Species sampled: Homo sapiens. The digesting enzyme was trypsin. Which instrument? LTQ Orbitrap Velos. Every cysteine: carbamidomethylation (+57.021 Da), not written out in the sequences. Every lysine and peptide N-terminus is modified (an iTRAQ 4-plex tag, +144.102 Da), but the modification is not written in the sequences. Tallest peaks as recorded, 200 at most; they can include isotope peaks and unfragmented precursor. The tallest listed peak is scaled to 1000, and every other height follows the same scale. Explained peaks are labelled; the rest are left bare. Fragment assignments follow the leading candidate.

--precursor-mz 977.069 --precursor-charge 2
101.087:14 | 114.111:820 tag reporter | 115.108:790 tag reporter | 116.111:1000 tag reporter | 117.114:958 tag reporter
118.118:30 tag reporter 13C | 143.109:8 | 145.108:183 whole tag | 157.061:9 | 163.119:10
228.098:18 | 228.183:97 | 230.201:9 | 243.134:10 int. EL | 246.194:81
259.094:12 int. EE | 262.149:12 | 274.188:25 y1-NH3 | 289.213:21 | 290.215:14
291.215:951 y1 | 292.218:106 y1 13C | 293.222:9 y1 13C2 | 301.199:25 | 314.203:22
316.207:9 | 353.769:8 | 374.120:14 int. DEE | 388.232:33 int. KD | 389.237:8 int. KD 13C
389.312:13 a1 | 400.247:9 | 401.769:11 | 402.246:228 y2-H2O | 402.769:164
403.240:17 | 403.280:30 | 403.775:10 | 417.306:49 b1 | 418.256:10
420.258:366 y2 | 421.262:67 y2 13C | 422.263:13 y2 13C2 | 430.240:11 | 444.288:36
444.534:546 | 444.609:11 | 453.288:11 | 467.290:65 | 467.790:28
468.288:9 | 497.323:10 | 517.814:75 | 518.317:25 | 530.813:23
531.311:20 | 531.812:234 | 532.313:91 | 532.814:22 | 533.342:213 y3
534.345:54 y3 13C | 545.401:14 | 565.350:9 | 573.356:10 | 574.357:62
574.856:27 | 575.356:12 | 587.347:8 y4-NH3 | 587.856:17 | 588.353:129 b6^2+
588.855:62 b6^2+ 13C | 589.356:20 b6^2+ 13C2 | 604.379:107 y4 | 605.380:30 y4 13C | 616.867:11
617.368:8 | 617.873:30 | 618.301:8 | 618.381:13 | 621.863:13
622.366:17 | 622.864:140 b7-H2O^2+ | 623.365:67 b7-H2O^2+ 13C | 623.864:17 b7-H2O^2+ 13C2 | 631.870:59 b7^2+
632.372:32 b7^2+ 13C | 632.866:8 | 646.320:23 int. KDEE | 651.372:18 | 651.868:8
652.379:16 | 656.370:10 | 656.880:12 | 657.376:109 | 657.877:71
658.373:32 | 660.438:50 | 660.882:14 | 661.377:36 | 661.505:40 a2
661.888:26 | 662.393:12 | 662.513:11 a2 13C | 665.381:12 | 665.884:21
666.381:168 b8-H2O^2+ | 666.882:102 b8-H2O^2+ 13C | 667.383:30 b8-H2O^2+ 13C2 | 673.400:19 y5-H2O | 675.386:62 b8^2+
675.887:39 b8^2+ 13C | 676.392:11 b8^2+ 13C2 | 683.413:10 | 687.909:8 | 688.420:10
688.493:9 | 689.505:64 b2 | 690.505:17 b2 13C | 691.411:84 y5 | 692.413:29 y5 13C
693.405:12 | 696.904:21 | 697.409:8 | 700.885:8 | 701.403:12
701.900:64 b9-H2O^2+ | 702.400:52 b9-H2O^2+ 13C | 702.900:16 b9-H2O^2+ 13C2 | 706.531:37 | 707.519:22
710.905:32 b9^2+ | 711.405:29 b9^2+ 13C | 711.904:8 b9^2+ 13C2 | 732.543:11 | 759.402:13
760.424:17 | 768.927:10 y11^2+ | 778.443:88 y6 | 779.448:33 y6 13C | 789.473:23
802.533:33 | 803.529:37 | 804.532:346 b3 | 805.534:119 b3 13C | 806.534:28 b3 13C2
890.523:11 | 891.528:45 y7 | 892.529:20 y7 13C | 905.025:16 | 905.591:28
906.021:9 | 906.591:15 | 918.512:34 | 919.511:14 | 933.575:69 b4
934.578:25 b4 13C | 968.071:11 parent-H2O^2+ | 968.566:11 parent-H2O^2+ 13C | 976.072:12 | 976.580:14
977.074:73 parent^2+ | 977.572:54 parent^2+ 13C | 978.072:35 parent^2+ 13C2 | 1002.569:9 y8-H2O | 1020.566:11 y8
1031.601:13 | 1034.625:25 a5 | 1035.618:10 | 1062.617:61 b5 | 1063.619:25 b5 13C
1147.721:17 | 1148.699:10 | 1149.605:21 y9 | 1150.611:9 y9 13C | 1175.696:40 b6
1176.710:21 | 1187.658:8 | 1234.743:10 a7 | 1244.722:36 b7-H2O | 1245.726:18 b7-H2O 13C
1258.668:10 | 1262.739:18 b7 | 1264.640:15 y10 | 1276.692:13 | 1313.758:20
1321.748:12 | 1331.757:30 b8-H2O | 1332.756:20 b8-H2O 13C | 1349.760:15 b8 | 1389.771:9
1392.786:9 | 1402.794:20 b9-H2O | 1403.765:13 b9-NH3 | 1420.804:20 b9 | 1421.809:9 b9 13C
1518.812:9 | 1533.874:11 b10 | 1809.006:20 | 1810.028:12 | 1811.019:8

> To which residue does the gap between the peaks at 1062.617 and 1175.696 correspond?
Observed difference: 113.079. Matching residue: leucine or isoleucine (L/I). Residue mass: 113.084.

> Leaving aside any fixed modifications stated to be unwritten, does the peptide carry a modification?
Modifications to report: none.

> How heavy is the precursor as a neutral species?
1952.123 Da, found by subtracting 1.00728 from the m/z and multiplying the difference by 2.

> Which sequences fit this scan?
KKDEELSSALEK 0.99

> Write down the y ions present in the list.
y1, y2, y3, y4, y5, y6, y7, y8, y9, y10 and y11.

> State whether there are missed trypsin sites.
2 (after K1 and K2).

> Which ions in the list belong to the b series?
b1, b2, b3, b4, b5, b6, b7, b8, b9 and b10.